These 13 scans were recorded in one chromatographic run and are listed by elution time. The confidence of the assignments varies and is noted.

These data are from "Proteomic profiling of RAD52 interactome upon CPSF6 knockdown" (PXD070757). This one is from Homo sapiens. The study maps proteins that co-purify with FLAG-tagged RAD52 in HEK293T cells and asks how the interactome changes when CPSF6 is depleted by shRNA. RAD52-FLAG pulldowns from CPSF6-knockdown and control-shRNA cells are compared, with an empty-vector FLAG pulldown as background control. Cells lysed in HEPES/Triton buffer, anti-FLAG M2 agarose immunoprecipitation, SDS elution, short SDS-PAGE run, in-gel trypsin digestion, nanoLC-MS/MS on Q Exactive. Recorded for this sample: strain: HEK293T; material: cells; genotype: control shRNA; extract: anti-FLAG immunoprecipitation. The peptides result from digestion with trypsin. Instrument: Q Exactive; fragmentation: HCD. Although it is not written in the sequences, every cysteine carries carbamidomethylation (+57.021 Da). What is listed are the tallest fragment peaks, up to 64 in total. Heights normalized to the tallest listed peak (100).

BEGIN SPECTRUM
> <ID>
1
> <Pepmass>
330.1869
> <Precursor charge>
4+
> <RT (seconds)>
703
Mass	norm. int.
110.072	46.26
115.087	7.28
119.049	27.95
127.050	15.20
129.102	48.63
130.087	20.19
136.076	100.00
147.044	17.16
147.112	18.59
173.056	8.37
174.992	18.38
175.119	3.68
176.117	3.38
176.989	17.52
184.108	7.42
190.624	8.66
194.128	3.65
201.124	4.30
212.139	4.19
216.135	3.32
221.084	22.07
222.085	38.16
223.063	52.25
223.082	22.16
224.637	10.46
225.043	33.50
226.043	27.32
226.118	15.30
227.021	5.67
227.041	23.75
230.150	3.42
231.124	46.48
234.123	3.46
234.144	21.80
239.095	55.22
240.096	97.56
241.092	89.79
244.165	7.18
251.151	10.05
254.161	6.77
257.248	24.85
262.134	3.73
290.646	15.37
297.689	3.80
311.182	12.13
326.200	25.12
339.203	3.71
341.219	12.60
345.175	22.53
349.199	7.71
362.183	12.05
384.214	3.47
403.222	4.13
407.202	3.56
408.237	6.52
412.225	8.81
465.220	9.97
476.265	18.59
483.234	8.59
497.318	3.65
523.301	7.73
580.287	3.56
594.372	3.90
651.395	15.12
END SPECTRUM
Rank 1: TKHPQLHIESK
Posterior probability: 0.90
Runners-up: none in contention
Modifications: none
Precursor error: -1.2 ppm
Intensity explained: 18%
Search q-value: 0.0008
Peaks accounted for:
  147.11 y1
  234.14 y2
  476.27 y4
  230.15 b2
  184.11 b3^2
  129.10 y1-H2O
  130.09 y1-NH3
  216.14 y2-H2O
  345.18 y3-H2O
  212.14 b2-H2O
  349.20 b3-H2O
  110.07 imm(H)

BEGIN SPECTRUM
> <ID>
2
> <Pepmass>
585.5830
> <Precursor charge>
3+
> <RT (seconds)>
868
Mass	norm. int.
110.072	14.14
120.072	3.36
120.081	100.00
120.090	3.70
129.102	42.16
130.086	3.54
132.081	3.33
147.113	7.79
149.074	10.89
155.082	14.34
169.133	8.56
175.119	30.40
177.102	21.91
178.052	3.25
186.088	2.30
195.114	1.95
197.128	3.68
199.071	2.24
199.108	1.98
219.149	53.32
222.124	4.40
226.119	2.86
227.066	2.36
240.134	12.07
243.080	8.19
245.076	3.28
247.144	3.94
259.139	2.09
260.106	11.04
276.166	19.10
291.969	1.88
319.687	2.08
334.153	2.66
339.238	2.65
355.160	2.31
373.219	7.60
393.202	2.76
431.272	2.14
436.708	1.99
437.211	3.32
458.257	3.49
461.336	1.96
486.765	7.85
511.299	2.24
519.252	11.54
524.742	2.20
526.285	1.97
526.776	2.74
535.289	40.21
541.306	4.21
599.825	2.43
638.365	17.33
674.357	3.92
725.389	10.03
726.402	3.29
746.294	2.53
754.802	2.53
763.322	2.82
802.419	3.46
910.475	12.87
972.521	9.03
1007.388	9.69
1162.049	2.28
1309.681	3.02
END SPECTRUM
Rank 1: FVEDEKDEEDNETR
Posterior probability: 0.90
Runners-up: none in contention
Modifications: none
Precursor error: -0.4 ppm
Intensity explained: 40%
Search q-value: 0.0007
Protein match: Leucine-rich repeat-containing protein 1 (LRRC1, Q9BTT6)
Peaks accounted for:
  175.12 y1
  276.17 y2
  519.25 y4
  763.32 y6
  1007.39 y8
  754.80 y12^2
  247.14 b2
  259.14 y2-NH3
  746.29 y6-NH3
  219.15 a2
  120.08 imm(F)

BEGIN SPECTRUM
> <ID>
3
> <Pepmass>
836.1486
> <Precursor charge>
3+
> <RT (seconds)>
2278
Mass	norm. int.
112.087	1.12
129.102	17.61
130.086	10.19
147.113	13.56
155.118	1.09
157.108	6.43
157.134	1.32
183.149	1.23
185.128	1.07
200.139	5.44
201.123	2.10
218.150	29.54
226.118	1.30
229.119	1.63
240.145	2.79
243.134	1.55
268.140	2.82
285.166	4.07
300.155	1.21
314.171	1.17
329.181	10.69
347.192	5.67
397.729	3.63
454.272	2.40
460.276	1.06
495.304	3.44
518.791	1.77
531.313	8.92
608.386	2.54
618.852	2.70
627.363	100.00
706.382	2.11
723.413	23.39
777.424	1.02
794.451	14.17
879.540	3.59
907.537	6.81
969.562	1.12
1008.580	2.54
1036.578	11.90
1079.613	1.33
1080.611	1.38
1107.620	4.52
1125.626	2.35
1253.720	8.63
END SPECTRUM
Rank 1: unknown

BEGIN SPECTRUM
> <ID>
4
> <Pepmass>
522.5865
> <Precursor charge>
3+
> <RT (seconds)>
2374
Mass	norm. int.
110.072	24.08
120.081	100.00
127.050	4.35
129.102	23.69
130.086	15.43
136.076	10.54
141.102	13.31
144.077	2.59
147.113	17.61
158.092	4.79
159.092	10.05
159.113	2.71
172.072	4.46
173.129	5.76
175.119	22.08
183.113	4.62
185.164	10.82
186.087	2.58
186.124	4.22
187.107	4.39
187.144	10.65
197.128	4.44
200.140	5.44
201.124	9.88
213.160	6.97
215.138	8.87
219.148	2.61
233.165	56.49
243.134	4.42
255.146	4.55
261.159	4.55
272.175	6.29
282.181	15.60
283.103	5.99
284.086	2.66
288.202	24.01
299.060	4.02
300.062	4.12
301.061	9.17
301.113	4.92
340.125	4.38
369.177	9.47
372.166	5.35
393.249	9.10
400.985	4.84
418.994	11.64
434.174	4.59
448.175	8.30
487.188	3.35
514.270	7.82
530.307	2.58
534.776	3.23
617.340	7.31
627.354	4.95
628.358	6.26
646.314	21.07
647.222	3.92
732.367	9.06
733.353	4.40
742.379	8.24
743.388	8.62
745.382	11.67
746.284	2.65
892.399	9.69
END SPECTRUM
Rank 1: FIQGDICDSHFVK
Posterior probability: 0.99
Runners-up: none in contention
Modifications: only the fixed ones
Precursor error: +2.1 ppm
Intensity explained: 46%
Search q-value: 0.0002
Protein match: dTDP-D-glucose 4,6-dehydratase (TGDS, O95455)
Peaks accounted for:
  147.11 y1
  393.25 y3
  197.13 y3^2
  530.31 y4
  617.34 y5
  732.37 y6
  892.40 y7
  261.16 b2
  129.10 y1-H2O
  130.09 y1-NH3
  233.17 a2
  301.11 internal-QGD
  340.13 internal-DSH
  372.17 internal-SHF
  110.07 imm(H)
  120.08 imm(F)

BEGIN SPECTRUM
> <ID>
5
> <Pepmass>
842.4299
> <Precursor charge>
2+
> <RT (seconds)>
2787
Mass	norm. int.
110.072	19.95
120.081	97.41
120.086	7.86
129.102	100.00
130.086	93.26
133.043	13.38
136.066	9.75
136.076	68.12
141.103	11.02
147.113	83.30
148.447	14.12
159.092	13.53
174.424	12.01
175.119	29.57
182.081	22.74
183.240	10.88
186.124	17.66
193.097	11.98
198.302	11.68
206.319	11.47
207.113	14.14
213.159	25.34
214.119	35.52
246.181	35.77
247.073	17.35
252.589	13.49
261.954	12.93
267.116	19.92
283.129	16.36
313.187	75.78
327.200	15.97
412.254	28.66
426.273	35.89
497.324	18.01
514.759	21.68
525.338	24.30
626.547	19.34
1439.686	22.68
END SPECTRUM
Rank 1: unidentified

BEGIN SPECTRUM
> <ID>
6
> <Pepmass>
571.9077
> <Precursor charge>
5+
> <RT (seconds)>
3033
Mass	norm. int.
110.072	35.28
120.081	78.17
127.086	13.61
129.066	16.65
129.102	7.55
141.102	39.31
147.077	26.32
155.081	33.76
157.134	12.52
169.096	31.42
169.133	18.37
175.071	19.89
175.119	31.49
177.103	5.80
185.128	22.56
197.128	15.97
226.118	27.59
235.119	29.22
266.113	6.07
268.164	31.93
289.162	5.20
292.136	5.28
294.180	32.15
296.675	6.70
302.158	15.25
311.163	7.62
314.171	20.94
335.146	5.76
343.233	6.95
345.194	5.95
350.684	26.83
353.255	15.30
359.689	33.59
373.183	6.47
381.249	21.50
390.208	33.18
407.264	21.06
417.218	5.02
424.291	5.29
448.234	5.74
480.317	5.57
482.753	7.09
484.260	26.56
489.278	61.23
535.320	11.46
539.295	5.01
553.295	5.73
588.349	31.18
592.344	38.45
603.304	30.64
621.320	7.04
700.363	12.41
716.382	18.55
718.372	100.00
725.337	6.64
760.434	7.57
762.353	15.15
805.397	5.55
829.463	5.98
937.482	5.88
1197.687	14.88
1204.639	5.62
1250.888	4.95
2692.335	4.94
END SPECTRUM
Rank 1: SSPPVLQGPAPAGFSQHPGLLVPHTHAR
Posterior probability: 0.90
Runners-up: none in contention
Modifications: none
Precursor error: +1.1 ppm
Intensity explained: 55%
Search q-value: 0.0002
Protein match: Protein transport protein Sec16A (SEC16A, O15027)
Peaks accounted for:
  175.12 y1
  484.26 y4
  621.32 y5
  311.16 y5^2
  718.37 y6
  359.69 y6^2
  1197.69 y11
  716.38 y21^3
  175.07 b2
  603.30 y5-H2O
  302.16 y5-H2O^2
  700.36 y6-H2O
  350.68 y6-H2O^2
  147.08 a2
  226.12 internal-GPA
  268.16 internal-PGL
  294.18 internal-PPV
  373.18 internal-PAGF
  381.25 internal-PGLL
  407.26 internal-PPVL
  480.32 internal-PGLLV
  535.32 internal-PPVLQ
  592.34 internal-PPVLQG
  110.07 imm(H)
  120.08 imm(F)

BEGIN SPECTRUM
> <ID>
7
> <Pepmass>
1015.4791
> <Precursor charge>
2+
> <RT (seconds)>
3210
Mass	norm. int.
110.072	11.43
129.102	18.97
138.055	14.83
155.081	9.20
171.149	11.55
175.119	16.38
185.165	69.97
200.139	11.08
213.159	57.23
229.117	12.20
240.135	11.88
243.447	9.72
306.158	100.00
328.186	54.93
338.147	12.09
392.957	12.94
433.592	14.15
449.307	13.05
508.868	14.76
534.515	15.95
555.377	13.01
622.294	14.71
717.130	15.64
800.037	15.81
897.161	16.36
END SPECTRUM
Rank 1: VLDAPGGGSVLVM[Oxidation]EHMDMR
Posterior probability: 0.45
Runners-up: VLDAPGGGSVLVMEHM[Oxidation]DMR (confidence 0.15)
Too few site-determining ions to place the modification firmly.
Peaks accounted for (top candidate):
  175.12 y1
  306.16 y2
  213.16 b2
  328.19 b3
  185.17 a2
  155.08 internal-PG
  229.12 internal-LD
  110.07 imm(H)

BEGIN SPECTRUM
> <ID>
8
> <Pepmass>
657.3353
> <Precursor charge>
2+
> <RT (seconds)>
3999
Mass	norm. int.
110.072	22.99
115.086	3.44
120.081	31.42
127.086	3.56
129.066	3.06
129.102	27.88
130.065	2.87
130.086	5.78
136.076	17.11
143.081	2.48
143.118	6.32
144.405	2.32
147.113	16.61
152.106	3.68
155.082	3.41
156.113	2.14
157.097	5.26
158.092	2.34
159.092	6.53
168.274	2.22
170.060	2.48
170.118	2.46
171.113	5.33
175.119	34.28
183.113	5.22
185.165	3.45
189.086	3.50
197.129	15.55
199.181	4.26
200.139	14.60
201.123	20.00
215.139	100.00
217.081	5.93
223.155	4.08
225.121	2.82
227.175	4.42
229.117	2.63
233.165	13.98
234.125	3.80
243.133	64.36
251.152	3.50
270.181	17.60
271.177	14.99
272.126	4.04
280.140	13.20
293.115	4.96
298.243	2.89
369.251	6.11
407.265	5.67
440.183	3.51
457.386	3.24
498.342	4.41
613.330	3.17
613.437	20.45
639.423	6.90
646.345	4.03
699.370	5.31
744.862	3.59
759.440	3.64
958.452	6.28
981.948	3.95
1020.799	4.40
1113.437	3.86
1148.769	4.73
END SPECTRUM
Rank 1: not identified

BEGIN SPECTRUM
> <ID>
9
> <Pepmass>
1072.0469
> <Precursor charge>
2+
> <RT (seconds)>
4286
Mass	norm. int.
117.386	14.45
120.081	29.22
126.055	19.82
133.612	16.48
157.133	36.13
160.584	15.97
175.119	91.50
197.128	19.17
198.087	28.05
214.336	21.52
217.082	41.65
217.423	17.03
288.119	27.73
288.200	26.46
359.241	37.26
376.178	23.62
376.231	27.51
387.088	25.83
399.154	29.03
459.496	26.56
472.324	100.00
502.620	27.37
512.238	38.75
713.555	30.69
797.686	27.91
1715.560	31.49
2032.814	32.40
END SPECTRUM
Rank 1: no reliable match

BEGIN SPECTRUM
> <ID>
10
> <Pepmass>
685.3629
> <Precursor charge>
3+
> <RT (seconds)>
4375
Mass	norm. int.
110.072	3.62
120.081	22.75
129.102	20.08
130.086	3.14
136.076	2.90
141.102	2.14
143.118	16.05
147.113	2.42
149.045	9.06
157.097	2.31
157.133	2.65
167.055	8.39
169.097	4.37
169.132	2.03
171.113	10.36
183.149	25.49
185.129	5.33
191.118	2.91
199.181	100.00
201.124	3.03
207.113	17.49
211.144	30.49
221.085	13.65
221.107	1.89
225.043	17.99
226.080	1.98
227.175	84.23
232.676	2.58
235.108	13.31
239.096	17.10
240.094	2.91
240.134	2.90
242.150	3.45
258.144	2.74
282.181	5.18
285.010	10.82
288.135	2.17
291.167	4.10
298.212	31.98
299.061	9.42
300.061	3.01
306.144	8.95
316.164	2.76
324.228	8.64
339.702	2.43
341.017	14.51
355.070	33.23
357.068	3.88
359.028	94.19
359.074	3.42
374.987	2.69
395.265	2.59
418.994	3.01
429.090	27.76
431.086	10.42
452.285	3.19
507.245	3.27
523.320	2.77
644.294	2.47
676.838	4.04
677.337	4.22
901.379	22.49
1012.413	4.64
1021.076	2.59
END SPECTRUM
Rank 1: ILAVSFAPLIQPCHSESGK
Posterior probability: 0.90
Runners-up: none in contention
Modifications: only the fixed ones
Precursor error: +0.1 ppm
Intensity explained: 44%
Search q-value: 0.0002
Protein match: Protein-L-isoaspartate O-methyltransferase domain-containing protein 2 (PCMTD2, Q9NV79)
Peaks accounted for:
  147.11 y1
  291.17 y3
  507.25 y5
  644.29 y6
  901.38 y8
  676.84 y12^2
  227.18 b2
  298.21 b3
  129.10 y1-H2O
  130.09 y1-NH3
  1012.41 y9-NH3
  199.18 a2
  240.13 internal-AVS-H2O
  258.14 internal-AVS
  282.18 internal-APL
  288.14 internal-SFA-H2O
  306.14 internal-SFA
  316.16 internal-FAP
  324.23 internal-PLI
  395.27 internal-APLI
  452.29 internal-PLIQ
  110.07 imm(H)
  120.08 imm(F)
  677.34 y12^2 M+1

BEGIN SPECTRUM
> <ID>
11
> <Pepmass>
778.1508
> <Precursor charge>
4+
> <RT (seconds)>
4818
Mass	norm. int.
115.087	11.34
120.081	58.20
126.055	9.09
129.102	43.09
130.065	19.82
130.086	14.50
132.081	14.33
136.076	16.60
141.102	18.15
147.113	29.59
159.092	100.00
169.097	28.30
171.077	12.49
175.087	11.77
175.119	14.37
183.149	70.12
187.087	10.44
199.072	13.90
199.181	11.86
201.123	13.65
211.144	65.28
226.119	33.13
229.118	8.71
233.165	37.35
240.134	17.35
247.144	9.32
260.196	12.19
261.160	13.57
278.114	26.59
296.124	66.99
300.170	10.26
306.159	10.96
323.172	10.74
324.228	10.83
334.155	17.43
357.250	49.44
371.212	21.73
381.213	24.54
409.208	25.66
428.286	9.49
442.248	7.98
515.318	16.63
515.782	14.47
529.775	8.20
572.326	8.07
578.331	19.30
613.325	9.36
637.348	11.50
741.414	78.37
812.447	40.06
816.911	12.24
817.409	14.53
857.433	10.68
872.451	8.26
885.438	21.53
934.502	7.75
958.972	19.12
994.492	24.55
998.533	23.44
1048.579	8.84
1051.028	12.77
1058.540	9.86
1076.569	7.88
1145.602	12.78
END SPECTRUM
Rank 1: ESPLLPAATELAFHTVNCSALNAEELRR
Posterior probability: 0.90
Runners-up: none in contention
Modifications: only the fixed ones
Precursor error: +2.5 ppm
Intensity explained: 24%
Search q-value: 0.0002
Protein match: DnaJ homolog subfamily C member 13 (DNAJC13, O75165)
Peaks accounted for:
  175.12 y1
  816.91 y14^2
  885.44 y15^2
  958.97 y16^2
  994.49 y17^2
  1051.03 y18^2
  857.43 y23^3
  637.35 b6
  199.07 b2-H2O
  296.12 b3-H2O
  409.21 b4-H2O
  240.13 internal-PAA
  324.23 internal-PLL
  120.08 imm(F)
  817.41 y14^2 M+1
Apparently also in the isolation window: ESKKEDLVFIFWAPESAPLK, charge 3, m/z 778.75; its peaks: y1 147.11, y2 260.20, y3 357.25, y4 428.29, y5 515.32, y7 741.41, y8 812.45, y9 998.53, b9 1076.57, y10 1145.60

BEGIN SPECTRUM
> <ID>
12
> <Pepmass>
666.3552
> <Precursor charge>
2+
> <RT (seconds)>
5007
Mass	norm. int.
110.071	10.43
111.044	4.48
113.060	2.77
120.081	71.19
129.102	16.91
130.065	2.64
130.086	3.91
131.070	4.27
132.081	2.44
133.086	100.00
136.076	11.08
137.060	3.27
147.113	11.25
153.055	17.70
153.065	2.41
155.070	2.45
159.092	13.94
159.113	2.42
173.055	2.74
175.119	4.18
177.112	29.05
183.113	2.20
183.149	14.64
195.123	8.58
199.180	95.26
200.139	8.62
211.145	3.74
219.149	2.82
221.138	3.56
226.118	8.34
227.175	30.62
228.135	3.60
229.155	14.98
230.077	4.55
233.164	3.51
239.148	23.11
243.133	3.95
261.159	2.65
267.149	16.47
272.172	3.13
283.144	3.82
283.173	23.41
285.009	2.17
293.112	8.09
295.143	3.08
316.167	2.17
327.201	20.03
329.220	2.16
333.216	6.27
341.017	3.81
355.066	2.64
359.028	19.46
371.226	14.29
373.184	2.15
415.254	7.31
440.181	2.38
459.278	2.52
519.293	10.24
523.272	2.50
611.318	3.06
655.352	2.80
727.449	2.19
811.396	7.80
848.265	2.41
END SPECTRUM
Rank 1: LIFFYEWSVK
Posterior probability: 0.65
Runners-up: none in contention
Peaks accounted for:
  147.11 y1
  333.22 y3
  519.29 y4
  811.40 y6
  227.18 b2
  129.10 y1-H2O
  130.09 y1-NH3
  229.16 y2-NH3
  199.18 a2
  373.18 internal-WSV
  440.18 internal-FYE
  120.08 imm(F)
  136.08 imm(Y)
  159.09 imm(W)

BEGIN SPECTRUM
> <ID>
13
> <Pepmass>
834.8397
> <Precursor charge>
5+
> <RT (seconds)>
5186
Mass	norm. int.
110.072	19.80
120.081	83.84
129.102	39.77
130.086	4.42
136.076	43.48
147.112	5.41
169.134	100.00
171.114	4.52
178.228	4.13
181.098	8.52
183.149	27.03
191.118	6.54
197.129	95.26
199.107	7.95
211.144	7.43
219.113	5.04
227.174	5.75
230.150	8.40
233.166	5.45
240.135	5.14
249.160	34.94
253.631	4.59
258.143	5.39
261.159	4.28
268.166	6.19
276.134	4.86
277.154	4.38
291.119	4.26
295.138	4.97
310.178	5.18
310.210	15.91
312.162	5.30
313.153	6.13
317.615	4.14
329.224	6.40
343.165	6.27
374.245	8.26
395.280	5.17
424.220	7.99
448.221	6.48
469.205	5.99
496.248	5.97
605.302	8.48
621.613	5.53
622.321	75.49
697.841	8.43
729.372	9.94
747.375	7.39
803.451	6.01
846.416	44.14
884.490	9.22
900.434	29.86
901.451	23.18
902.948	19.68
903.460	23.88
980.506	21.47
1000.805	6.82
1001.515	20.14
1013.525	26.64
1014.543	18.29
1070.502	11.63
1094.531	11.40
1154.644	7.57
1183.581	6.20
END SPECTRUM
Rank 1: LPGISETAMIFAGVDVTKEPIPVLPTVHYNMGGIPTNYK
Posterior probability: 0.90
Runners-up: none in contention
Modifications: none
Precursor error: +1.0 ppm
Intensity explained: 74%
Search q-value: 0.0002
Protein match: Succinate dehydrogenase [ubiquinone] flavoprotein subunit, mitochondrial (SDHA, P31040)
Peaks accounted for:
  147.11 y1
  310.18 y2
  424.22 y3
  622.32 y5
  980.51 y9
  1094.53 y10
  697.84 y12^2
  747.38 y13^2
  846.42 y15^2
  902.95 y16^2
  211.14 b2
  268.17 b3
  900.43 b9
  1013.53 b10
  129.10 y1-H2O
  130.09 y1-NH3
  605.30 y5-NH3
  183.15 a2
  169.13 internal-PV-CO
  171.11 internal-GI
  181.10 internal-PT-H2O
  191.12 internal-FA-CO
  197.13 internal-PV
  199.11 internal-PT
  219.11 internal-FA
  230.15 internal-TK
  233.17 internal-IF-CO
  240.14 internal-KE-H2O
  258.14 internal-KE
  261.16 internal-IF
  276.13 internal-FAG
  313.15 internal-PTN
  343.17 internal-AGVD
  110.07 imm(H)
  120.08 imm(F)
  136.08 imm(Y)